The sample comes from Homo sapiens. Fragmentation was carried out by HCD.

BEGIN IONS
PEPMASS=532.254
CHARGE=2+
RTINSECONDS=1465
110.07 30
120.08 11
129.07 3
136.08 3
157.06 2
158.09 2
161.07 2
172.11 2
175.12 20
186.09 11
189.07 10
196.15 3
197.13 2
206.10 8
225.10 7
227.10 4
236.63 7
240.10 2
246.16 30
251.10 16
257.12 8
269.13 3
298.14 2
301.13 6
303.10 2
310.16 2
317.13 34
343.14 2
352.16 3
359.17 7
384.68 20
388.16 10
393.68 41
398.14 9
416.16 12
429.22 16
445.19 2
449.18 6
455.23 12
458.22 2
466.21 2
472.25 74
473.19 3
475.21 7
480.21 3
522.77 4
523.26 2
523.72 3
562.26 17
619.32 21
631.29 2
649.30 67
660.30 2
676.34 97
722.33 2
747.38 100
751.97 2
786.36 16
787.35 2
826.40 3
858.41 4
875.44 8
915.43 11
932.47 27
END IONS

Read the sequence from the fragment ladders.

Precursor record: m/z 532.254 | charge 2+ | neutral mass 1062.493 Da.

y series from the C-terminal end, starting value H2O + H+ (19.018):
y1 175.12: +156.10 = R
y2 246.16: +71.04 = A
y4 472.25: +226.09 = a gap that may be E + P (this step gives no order)
y5 619.32: +147.07 = F
y6 676.34: +57.02 = G
y7 747.38: +71.04 = A
y8 875.44: +128.06 = Q
y9 932.47: +57.03 = G
Spacing between the final y ion and MH+: 131.03 = M

The b ladder begins at 1.007 (a proton) and is read from the N-terminus:
b2 189.07: +188.06 = a gap that may be G + M, or S + T (this step gives no order)
b3 317.13: +128.06 = Q
b4 388.16: +71.03 = A
b5 445.19: +57.03 = G

The steps fix MGQAGF{226.09}AR, where a mass stands for residues that they leave open.

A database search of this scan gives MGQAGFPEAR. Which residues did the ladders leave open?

PE accounts for the 226.09 gap (calc. 226.095).
The whole peptide comes to 1062.492 Da, against 1062.493 measured.

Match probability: 0.99
Identified fragments:
immonium F 120.08
AG internal 129.07
y1-NH3 158.09
a2 161.07
y1 175.12
GQ internal 186.09
b2 189.07
PE internal 227.10
y2 246.16
GQA internal 257.12
PEA internal 298.14
y5++ 310.16
b3 317.13
b4 388.16
y8-H2O++ 429.22
b5 445.19
y4-NH3 455.23
y9-NH3++ 458.22
y4 472.25
y5 619.32
y6 676.34
y7 747.38
y8-NH3 858.41
y8 875.44
y9-NH3 915.43
y9 932.47